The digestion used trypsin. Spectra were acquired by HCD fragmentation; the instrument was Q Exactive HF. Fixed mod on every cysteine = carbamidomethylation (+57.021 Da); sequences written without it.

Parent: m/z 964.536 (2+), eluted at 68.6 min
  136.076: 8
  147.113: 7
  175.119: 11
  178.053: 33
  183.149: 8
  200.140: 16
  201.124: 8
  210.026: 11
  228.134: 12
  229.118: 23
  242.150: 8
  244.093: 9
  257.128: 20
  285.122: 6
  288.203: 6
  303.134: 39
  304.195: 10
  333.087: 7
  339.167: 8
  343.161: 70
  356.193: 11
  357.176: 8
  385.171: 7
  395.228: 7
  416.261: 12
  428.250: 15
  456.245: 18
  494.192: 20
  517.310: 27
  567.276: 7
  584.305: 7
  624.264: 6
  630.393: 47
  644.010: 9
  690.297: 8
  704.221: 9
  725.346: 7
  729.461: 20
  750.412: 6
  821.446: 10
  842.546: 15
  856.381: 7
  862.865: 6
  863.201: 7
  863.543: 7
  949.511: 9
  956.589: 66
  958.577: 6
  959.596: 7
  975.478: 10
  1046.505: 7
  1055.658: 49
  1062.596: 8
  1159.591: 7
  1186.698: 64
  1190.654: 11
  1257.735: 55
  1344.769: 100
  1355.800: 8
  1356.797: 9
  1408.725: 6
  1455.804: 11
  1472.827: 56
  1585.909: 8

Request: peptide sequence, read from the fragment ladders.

Since the precursor at m/z 964.536 has charge 2+, its neutral mass is 1927.057 Da.

We read the y series from the C-terminus, starting from water plus a proton (19.018):
y1 175.119: +156.101 = R
y2 288.203: +113.084 = L/I
y3 416.261: +128.058 = Q
y4 517.310: +101.049 = T
y5 630.393: +113.083 = L/I
y6 729.461: +99.068 = V
y7 842.546: +113.085 = L/I
y8 956.589: +114.043 = N
y9 1055.658: +99.069 = V
y10 1186.698: +131.040 = M
y11 1257.735: +71.037 = A
y12 1344.769: +87.034 = S
y13 1472.827: +128.058 = Q
y14 1585.909: +113.082 = L/I
From: last y ion; to: whole peptide (MH+); difference: 342.16 = an open gap

For the b series, read from the N-terminus and start from a proton (1.007):
b2 229.118: +228.111 = a gap consistent with D + L/I, or E + V, or M + P
b3 343.161: +114.043 = N
b4 456.245: +113.084 = L/I
b5 584.305: +128.060 = Q

Combined: <gap 228.111>NLQSAMVNLVLTQLR. These steps give only the mass of each gap. Read L as L or I.

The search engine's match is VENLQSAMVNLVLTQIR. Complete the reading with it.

228.111 Da is VE, whose residues add up to 228.111.
Calculated mass 1927.056 Da; observed 1927.057 Da.

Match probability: 99%
Explained peaks:
175.12: y1
200.14: int(NL-CO)
201.12: a2
228.13: int(NL)
229.12: b2
242.15: int(LQ)
244.09: int(EN)
288.20: y2
339.17: int(ENL-H2O)
343.16: b3
356.19: int(NLQ)
357.18: int(ENL)
416.26: y3
428.25: a4
456.25: b4
517.31: y4
567.28: b5-NH3
584.31: b5
630.39: y5
725.35: b7-NH3
729.46: y6
842.55: y7
856.38: b8-NH3
956.59: y8
1055.66: y9
1186.70: y10
1257.74: y11
1344.77: y12
1455.80: y13-NH3
1472.83: y13
1585.91: y14